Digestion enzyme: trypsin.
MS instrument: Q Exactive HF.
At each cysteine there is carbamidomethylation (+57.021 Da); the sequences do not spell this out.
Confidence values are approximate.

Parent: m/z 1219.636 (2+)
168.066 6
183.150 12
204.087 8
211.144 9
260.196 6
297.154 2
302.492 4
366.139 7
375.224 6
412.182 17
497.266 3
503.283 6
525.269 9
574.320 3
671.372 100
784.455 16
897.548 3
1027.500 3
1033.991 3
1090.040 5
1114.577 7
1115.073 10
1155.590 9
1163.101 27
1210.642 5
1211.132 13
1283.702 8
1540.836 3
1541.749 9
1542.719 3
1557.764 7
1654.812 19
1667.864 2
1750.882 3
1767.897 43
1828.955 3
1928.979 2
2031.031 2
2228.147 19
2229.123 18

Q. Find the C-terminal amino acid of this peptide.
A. Lysine, symbol K.

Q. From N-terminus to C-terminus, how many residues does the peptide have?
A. It has 21 residues.

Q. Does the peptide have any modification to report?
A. No, none to report.

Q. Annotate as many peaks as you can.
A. y2 +IK = 260.196, y3 +D = 375.224, y4 +Q = 503.283, y5 +A = 574.320, y6 +P = 671.372, y7 +L = 784.455, y8 +L = 897.548, y11 +KEE = 1283.702, y16 = 1928.979, y19 +PTT = 2228.147, y19^2 = 1114.577, y20^2 +P = 1163.101, b2 +LP = 211.144, b9 = 1027.500, b13 = 1541.749, b14 +L = 1654.812, b15 +L = 1767.897, b19^2 = 1090.040, b15-NH3 = 1750.882, a2 = 183.150, prec-H2O^2 = 1210.642, prec-NH3^2 = 1211.132, int(PAQ) = 297.154, int(PAQD) = 412.182, int(PAQDI) = 525.269, y19^2 13C = 1115.073

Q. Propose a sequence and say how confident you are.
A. LPPTTTCQQQKEELLPAQDIK
Reliability: 0.99
Not ruled out: none close

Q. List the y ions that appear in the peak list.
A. y2, y3, y4, y5, y6, y7, y8, y11, y16, y19 and y20.

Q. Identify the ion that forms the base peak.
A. The ion y6 accounts for m/z 671.372: the last 6 residues (PAQDIK), charge 1+.

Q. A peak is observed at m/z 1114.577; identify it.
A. m/z 1114.577 is labelled y19^2, which refers to the last 19 residues (PTTTCQQQKEELLPAQDIK), charge 2+.